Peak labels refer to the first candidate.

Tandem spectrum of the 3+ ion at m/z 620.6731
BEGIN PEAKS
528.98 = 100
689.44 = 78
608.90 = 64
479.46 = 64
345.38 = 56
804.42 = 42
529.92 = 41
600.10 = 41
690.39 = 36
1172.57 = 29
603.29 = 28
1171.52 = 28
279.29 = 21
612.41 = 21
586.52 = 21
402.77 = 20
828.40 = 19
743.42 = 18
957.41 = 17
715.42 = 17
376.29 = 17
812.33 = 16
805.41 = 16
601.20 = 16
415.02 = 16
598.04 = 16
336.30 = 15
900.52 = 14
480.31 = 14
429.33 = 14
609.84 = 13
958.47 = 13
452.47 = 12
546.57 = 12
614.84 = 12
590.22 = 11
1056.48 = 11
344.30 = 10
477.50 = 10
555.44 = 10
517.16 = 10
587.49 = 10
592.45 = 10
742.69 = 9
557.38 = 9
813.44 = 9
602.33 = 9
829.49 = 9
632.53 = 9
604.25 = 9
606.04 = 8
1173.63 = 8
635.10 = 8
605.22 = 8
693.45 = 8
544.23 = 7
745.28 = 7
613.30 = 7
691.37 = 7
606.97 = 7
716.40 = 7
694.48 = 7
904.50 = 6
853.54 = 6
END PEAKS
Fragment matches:
mz,ion
376.29,y1 +K[TMT6plex]
477.50,y2 +T
592.45,y3 +D
689.44,y4 +P
804.42,y5 +D
402.77,y5++
452.47,y6++ +V
517.16,y7++ +E
715.42,b4
828.40,b5 +I
957.41,b6 +E
479.46,b6++
1056.48,b7 +V
528.98,b7++
1171.52,b8 +D
586.52,b8++
635.10,b9++ +P
345.38,b1 or y4++
614.84,parent-H2O+++
690.39,y4 M+1
716.40,b4 M+1
805.41,y5 M+1
829.49,b5 M+1
958.47,b6 M+1
First choice: [TMT6plex]-DQEIIEVDPDTK[TMT6plex], probability 99%
Calculated mass: 1858.9930 Da
Bond coverage: 8 of 11
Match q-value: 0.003
Organism: Homo sapiens
Order not shown by the fragments: D1-I4

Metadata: Taxon: Homo sapiens. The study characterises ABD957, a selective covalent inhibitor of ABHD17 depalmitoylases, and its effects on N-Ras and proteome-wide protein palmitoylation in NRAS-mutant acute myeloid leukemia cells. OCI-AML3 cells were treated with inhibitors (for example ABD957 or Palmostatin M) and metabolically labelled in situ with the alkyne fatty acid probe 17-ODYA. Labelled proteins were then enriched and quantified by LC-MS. Digestion: trypsin. Spectra were acquired by CID fragmentation. The fragment scans are low resolution (about ±0.5 m/z).